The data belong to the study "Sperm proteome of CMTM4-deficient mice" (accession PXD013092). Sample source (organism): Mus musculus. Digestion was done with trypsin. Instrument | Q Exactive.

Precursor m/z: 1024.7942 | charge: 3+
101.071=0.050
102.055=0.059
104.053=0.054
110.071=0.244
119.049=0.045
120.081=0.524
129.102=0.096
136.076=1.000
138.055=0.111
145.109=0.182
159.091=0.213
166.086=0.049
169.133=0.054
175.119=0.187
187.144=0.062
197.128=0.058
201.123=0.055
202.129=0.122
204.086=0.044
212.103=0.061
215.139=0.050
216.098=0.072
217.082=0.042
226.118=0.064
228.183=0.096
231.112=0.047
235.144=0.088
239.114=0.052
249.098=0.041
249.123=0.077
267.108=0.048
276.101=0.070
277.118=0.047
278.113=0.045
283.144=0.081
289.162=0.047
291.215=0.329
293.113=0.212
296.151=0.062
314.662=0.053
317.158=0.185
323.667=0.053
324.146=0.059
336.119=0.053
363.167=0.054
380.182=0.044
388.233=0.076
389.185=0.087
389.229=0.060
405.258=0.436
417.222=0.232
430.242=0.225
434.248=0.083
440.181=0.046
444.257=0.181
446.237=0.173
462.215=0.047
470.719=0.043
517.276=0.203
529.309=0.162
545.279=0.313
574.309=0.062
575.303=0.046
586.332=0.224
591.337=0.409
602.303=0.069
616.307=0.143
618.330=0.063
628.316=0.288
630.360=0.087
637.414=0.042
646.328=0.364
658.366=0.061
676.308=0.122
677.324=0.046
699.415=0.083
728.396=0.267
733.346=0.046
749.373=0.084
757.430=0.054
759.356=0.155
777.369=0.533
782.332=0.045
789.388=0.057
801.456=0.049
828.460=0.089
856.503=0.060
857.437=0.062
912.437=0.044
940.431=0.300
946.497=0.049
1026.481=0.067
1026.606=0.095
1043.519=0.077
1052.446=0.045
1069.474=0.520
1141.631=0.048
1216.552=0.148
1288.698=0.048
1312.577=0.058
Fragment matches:
  291.215 y1 +K(+144.10)
  405.258 y2 +N
  591.337 y3 +W
  728.396 y4 +H
  857.437 y5 +E
  1043.519 y6 +W
  202.129 b1 +(+144.10)-G
  289.162 b2 +S
  417.222 b3 +Q
  545.279 b4 +Q
  646.328 b5 +T
  777.369 b6 +M
  940.431 b7 +Y
  1069.474 b8 +E
  1216.552 b9 +F
  388.233 y2-NH3
  574.309 y3-NH3
  628.316 b5-H2O
  759.356 b6-H2O
  1052.446 b8-NH3
  389.229 a3
  618.330 a5
  749.373 a6
  912.437 a7
  201.123 int VT
  216.098 int SQ
  217.082 int TD
  239.114 int EH-CO
  249.098 int EH-H2O
  249.123 int EF-CO
  267.108 int EH
  277.118 int EF
  293.113 int YE
  296.151 int HW-CO
  324.146 int HW
  336.119 int DYG
  440.181 int YEF
  101.071 Imm-Q
  102.055 Imm-E
  104.053 Imm-M
  110.071 Imm-H
  120.081 Imm-F
  136.076 Imm-Y
  159.091 Imm-W
  145.109 tag ion
Interpretation: (+144.10)-GSQQTMYEFYVTDYGDWEHWNK(+144.10)
Est. probability: 0.99
Not ruled out: none found
Modified residues: an iTRAQ 4-plex tag on the N-terminus and an iTRAQ 4-plex tag on K22 | Molecular formula: C135[13C]6H190N32[15N]2O42S | Cleavages seen: 15 of 21 | Protein match: Dynein axonemal heavy chain 8 (Dnah8, Q91XQ0) | Taxon: Mus musculus